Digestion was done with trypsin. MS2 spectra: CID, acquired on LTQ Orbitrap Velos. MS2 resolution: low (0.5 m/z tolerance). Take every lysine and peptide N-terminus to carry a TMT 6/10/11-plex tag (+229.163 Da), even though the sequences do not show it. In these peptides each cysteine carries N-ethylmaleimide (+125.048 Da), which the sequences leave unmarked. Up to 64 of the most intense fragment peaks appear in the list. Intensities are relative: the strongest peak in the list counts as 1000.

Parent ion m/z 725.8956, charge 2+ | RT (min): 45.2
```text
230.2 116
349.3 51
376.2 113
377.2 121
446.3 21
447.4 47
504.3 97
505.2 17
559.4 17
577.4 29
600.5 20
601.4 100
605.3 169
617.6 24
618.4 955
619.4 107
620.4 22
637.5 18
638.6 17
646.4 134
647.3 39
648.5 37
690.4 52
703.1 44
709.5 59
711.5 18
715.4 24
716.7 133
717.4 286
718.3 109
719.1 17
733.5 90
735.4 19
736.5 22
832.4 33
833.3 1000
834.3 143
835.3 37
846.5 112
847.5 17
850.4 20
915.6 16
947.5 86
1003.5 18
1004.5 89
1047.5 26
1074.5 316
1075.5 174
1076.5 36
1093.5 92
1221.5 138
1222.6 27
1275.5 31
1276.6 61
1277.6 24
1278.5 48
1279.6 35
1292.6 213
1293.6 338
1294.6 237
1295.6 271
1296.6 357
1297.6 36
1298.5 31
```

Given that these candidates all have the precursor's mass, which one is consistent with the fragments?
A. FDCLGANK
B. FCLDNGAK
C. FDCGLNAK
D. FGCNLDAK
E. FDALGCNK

B: FCLDNGAK. Looking at matched b and y ions, we get 6 for A, 13 for B, 6 for C, 6 for D and 6 for E.

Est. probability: 0.99
Fragment assignments:
a1 349.3
y1 376.2
b1 377.2
y2 447.4
y3 504.3
y3 M+1 505.2
a2 577.4
y4-NH3 601.4
b2 605.3
y4 618.4
y4 M+1 619.4
a3 690.4
y5-H2O 715.4
prec-H2O 2+ 716.7
y5 733.5
b4 833.3
b4 M+1 834.3
y6 846.5
y6 M+1 847.5
b5 947.5
b6 1004.5
a7 1047.5
y7 1074.5